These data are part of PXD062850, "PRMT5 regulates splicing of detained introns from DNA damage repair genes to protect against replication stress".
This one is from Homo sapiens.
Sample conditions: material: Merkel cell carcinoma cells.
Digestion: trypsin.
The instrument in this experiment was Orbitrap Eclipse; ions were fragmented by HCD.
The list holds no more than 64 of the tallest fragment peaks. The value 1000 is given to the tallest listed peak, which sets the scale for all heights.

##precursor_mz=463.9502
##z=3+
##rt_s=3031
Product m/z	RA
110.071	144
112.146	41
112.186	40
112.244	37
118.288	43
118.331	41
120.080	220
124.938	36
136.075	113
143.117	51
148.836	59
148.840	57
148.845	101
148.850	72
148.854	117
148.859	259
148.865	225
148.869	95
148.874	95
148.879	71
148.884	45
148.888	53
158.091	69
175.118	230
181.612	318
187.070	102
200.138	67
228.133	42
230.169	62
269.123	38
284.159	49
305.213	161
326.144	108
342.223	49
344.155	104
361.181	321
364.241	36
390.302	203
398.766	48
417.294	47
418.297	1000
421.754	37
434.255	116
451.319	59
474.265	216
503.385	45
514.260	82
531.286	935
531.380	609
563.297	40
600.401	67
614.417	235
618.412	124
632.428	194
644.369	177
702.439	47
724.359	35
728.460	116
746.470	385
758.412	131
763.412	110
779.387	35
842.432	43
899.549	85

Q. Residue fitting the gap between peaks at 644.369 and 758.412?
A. Here the gap is 114.043, a match for asparagine (N) with its residue mass of 114.043.

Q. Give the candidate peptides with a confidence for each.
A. (tmtpro)-LLTNLGLGER - 99%

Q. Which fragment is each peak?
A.
175.118,y1
361.181,y3
474.265,y4
531.286,y5
644.369,y6
758.412,y7
418.297,b1
531.380,b2
632.428,b3
746.470,b4
158.091,y1-NH3
344.155,y3-NH3
514.260,y5-NH3
842.432,y8-NH3
614.417,b3-H2O
728.460,b4-H2O
899.549,b6-NH3
390.302,a1
503.385,a2
187.070,int. GE
200.138,int. NL-CO
228.133,int. NL
305.213,whole tag

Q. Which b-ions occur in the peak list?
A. b1, b2, b3 and b4.

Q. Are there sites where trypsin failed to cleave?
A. No.

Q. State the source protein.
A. Zinc transporter ZIP10 (SLC39A10, Q9ULF5), residues 85 to 94.